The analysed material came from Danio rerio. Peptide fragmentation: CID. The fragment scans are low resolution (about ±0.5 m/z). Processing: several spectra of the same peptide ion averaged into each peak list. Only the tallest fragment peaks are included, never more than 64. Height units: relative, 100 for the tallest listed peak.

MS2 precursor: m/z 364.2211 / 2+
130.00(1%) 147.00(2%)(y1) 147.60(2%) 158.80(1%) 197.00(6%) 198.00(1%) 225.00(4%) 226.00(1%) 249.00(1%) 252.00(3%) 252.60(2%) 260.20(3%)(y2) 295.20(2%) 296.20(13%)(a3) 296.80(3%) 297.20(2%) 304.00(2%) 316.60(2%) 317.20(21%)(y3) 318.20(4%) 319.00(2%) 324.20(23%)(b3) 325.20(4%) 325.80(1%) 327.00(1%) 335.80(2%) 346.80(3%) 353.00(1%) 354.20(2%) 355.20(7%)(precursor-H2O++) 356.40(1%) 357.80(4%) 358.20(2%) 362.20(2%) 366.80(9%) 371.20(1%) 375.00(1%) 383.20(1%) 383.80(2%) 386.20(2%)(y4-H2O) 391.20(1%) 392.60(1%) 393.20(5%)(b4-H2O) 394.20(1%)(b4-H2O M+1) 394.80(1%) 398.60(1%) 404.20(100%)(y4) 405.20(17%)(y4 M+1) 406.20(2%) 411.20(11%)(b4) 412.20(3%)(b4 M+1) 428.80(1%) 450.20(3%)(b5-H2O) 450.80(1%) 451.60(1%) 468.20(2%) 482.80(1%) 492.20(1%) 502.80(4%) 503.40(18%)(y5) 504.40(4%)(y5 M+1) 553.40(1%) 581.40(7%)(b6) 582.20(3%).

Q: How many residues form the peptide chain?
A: 7 residues.

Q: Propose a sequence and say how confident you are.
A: E[Glu->pyro-Glu]IVSGLK, probability 0.99

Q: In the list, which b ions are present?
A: b3, b4 and b6.

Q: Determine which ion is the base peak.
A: The peak at m/z 404.20 is the ion y4, which here means the last 4 residues (SGLK), charge 1+.

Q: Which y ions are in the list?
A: y1, y2, y3, y4 and y5.